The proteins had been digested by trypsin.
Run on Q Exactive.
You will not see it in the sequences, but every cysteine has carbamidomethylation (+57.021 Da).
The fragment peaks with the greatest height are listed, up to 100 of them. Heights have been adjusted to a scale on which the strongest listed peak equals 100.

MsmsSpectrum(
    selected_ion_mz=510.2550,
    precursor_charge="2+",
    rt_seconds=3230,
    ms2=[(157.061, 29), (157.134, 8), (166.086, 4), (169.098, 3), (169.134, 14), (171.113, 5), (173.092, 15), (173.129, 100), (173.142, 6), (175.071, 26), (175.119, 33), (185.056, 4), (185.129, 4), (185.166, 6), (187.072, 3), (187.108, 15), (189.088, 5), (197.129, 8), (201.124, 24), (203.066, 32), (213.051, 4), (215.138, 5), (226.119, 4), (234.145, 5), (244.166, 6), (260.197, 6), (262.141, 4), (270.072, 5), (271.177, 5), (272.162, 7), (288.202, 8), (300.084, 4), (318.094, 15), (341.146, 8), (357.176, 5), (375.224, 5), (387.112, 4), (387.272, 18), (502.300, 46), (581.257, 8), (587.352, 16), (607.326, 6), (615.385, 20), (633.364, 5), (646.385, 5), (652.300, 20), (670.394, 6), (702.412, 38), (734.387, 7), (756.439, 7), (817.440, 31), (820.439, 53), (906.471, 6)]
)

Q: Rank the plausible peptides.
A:
1) SDDSIDVIR (prob. 0.99)

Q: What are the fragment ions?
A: 175.071 -> a2, 175.119 -> y1, 185.056 -> b2-H2O, 203.066 -> b2, 271.177 -> y2-NH3, 288.202 -> y2, 300.084 -> b3-H2O, 318.094 -> b3, 387.112 -> b4-H2O, 387.272 -> y3, 502.300 -> y4, 615.385 -> y5, 702.412 -> y6, 817.440 -> y7